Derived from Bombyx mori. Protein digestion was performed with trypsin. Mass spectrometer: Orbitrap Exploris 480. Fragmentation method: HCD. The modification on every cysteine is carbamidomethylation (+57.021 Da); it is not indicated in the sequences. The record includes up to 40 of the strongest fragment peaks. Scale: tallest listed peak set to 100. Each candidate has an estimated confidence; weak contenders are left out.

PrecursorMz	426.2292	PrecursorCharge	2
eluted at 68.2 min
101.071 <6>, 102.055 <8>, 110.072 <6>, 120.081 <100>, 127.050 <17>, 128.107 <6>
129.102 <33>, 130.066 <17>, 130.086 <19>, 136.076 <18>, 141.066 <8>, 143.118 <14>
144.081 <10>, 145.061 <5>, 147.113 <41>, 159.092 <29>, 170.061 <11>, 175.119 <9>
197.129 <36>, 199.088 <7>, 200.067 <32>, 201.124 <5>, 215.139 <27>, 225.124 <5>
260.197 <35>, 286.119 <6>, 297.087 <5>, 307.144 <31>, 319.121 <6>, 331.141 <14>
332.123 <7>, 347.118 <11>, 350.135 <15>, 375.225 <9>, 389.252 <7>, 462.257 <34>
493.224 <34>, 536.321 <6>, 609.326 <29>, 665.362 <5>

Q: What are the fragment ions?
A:
147.113: y1
260.197: y2
375.225: y3
462.257: y4
609.326: y5
129.102: y1-H2O
130.086: y1-NH3
225.124: b2-H2O
102.055: a1
215.139: a2
332.123: internal FSD-H2O
350.135: internal FSD
120.081: Imm-F

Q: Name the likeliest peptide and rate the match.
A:
#1 ELFSDLK: confident, 99%

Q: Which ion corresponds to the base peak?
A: You are looking at Imm-F at m/z 120.081, which corresponds to the immonium ion of phenylalanine.